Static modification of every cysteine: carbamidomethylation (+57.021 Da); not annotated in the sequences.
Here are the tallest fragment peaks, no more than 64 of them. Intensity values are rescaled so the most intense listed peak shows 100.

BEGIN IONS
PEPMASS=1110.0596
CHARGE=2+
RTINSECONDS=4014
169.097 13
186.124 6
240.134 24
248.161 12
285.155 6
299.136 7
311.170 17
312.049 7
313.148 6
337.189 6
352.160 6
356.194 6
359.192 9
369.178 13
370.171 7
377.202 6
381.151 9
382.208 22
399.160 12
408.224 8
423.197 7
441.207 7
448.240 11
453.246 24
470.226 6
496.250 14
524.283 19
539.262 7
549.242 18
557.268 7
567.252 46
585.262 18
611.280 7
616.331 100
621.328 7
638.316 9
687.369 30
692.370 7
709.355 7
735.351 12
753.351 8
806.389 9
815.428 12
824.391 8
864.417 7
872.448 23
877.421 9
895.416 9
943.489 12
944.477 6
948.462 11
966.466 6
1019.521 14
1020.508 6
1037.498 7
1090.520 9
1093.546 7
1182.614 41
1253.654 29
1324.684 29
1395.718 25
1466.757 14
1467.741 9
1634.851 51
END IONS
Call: SGAGSGPAPAAAAAAPAAGGAAPAAETK
Assignment confidence: very strong, 99%
Alternatives: -
Modifications: none
Chemical formula: C93H151N29O34
Calculated monoisotopic mass: 2218.0978 Da
Precursor mass error: +3.1 ppm
Bond coverage: 14 of 27
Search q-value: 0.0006
Protein: Large ribosomal subunit protein P1 (rplp-1, P91913)
Position in protein: 65-92
Organism: Caenorhabditis elegans
Stretches of unproven order: S1-A8, P9-A10, A15-A17, G20-A21, P23-A24, T27-K28
Assigned peaks: [(616.331, "y6"), (1634.851, "y20"), (567.252, "b8-H2O"), (1182.614, "y14"), (687.369, "y7"), (1324.684, "y16"), (1253.654, "y15"), (1395.718, "y17"), (453.246, "internal PAAAAA"), (240.134, "internal APA"), (872.448, "y10"), (382.208, "internal PAAAA"), (585.262, "b8"), (311.170, "internal APAA"), (1466.757, "y18"), (169.097, "internal PA"), (369.178, "internal PAAE"), (735.351, "b10-H2O"), (815.428, "y9"), (943.489, "y11"), (248.161, "y2"), (399.160, "b6-H2O"), (948.462, "b13-H2O"), (448.240, "y4"), (1090.520, "b15-H2O"), (895.416, "b12"), (806.389, "b11-H2O"), (359.192, "y3-H2O"), (877.421, "b12-H2O"), (753.351, "b10"), (408.224, "internal PAPAA"), (824.391, "b11"), (557.268, "a8"), (1037.498, "b14"), (299.136, "internal GSGP"), (337.189, "internal PAPA"), (285.155, "internal AAAA"), (377.202, "y3"), (313.148, "internal SGPA"), (966.466, "b13"), (470.226, "internal PAAET")]

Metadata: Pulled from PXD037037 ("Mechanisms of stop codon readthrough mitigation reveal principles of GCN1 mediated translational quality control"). Species in the dataset: Caenorhabditis elegans and Homo sapiens. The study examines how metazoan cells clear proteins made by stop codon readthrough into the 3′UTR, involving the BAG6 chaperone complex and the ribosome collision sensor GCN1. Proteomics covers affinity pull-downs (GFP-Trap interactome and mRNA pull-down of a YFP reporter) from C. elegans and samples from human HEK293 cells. Proteolysis: trypsin. Spectra were acquired by HCD fragmentation; the instrument was Q Exactive HF.